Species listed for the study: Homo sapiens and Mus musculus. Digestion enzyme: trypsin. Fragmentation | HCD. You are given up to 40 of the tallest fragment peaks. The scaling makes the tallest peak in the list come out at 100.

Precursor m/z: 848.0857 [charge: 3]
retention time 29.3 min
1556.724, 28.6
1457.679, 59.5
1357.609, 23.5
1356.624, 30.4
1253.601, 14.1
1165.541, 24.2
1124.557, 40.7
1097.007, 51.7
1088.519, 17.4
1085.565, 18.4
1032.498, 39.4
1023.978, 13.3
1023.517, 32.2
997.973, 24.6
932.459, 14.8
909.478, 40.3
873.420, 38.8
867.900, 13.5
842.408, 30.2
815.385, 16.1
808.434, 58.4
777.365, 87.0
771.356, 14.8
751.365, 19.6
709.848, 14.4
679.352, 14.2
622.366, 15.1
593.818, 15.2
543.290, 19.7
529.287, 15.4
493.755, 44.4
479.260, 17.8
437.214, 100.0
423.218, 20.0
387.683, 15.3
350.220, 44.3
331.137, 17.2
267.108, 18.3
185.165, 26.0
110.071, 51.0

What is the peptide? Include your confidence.
#1 VLHEAEGHIVTCETNTGEVYRGK: 99%

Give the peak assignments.
110.07 imm. H, 185.17 a2, 267.11 internal HE, 350.22 b3, 437.21 b8 2+, 479.26 b4, 493.76 b9 2+, 543.29 b10 2+, 593.82 b11 2+, 622.37 y5, 679.35 b6, 709.85 b13 2+, 751.37 b14-H2O 2+, 777.37 y21 3+, 808.43 y7, 842.41 prec-NH3 3+, 867.90 b16 2+, 873.42 b8, 909.48 y8, 932.46 y17 2+, 1023.52 y9, 1023.98 y19-NH3 2+, 1032.50 y19 2+, 1085.57 b10, 1088.52 y20-NH3 2+, 1097.01 y20 2+, 1124.56 y10, 1165.54 y21 2+, 1253.60 y11, 1356.62 y12, 1457.68 y13, 1556.72 y14